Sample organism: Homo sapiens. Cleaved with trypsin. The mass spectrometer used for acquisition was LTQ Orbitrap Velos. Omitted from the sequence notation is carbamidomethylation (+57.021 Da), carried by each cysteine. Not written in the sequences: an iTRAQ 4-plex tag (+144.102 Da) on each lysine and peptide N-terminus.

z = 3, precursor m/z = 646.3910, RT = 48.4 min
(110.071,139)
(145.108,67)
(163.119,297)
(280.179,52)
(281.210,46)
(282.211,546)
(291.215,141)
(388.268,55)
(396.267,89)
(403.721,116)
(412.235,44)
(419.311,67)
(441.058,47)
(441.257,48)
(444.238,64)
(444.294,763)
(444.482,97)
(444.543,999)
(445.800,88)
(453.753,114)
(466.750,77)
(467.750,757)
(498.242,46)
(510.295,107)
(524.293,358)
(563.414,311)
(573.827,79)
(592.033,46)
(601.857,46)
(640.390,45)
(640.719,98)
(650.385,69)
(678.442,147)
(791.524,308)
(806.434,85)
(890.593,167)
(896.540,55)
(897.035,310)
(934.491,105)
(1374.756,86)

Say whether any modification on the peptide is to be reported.
The answer is no.

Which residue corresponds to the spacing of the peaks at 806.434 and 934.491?
The spacing comes out at 128.057. That corresponds to glutamine (Q), residue mass 128.059.

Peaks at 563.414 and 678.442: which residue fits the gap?
The difference is 115.028, which corresponds to aspartate (D), residue mass 115.027.

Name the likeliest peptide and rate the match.
KEMEQLVLDKK (99%)

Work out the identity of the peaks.
y2++ 282.211, y1 291.215, y4++ 396.267, b4++ 403.721, y5++ 445.800, b5++ 467.750, b6++ 524.293, y2 563.414, b7++ 573.827, p-H2O+++ 640.390, p-NH3+++ 640.719, y3 678.442, y4 791.524, b4 806.434, y5 890.593, b5 934.491, b9 1374.756